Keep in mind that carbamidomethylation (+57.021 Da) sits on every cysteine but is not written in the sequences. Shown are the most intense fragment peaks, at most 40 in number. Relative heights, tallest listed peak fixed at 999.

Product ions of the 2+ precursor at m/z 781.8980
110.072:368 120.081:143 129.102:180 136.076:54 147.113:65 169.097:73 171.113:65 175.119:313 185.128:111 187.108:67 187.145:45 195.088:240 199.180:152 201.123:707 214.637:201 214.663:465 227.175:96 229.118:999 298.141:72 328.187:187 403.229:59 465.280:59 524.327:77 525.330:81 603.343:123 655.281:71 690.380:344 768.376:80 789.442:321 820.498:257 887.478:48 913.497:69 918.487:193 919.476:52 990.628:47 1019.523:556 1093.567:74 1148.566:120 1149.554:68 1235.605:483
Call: DLVSETEVSSLVER (firm)
Modified residues: none
Chemical formula: C65H111N17O27
Mass error: -1.3 ppm
Explained intensity: 58%
Measured neutral mass: 1561.781 Da
Assignments: 175.119 -> y1, 403.229 -> y3, 603.343 -> y5, 690.380 -> y6, 789.442 -> y7, 918.487 -> y8, 1019.523 -> y9, 1148.566 -> y10, 1235.605 -> y11, 229.118 -> b2, 328.187 -> b3, 201.123 -> a2, 169.097 -> internal VS-H2O, 187.108 -> internal VS

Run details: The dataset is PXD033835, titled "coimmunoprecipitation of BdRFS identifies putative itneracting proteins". This sample is of Brachypodium distachyon origin. Recorded for this sample: material: leaf; health: healthy; extract: co-immunoprecipitation eluate, in-gel trypsin digest. The enzyme used for digestion was trypsin. Spectra from Q Exactive HF. Peaks come from MaxQuant's processed lists, in which most multiply charged fragments are given as 1+.